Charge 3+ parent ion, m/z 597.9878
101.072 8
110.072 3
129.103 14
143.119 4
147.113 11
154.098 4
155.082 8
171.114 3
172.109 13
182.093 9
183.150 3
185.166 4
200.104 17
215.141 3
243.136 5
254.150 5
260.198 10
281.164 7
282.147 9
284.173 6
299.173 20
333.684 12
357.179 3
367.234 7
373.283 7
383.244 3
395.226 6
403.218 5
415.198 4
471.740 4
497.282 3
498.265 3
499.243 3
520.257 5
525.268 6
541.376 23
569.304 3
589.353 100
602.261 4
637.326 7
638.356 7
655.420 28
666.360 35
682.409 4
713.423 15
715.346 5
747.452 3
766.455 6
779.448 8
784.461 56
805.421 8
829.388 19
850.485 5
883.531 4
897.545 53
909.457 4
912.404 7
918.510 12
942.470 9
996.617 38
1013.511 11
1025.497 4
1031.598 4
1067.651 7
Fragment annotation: imm H at 110.072, y1-H2O at 129.103, y1 at 147.113, y2 at 284.173, y6++ at 333.684, y3 at 383.244, b7++ at 415.198, b8++ at 471.740, y4 at 498.265, y5 at 569.304, b5 at 602.261, y6 at 666.360, b6 at 715.346, y7 at 779.448, b7 at 829.388, y8 at 850.485, b8 at 942.470, b9 at 1013.511
Top candidate: TYHEALNLALPADVHK (99%)
Elemental formula: C81H126N22O24
Theoretical neutral mass: 1790.9315 Da
Error: +5.6 ppm
Bonds covered: 11 of 15
Protein's organism: Nitratidesulfovibrio vulgaris
Precursor neutral mass: 1790.942 Da
Order taken from the database: T1-A5
Further peaks fit a co-eluting peptide: QAVIENPALLK (2+), giving b2 at 200.104, y2 at 260.198, b3 at 299.173, y3 at 373.283, y5 at 541.376, y6 at 655.420, y7 at 784.461, y8 at 897.545, y9 at 996.617, y10 at 1067.651

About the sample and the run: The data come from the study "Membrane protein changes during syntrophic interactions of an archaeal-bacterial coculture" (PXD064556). Organisms in this study: Nitratidesulfovibrio vulgaris str. Hildenborough and Methanococcus maripaludis S2. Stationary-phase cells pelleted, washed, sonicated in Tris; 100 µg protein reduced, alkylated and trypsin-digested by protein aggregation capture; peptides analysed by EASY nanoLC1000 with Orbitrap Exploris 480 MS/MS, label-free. Recorded for this sample: material: whole cells; medium: CCMA medium, anaerobic, 37 °C; time: stationary phase. Digest: trypsin. MS2 spectra: HCD, acquired on Orbitrap Exploris 480.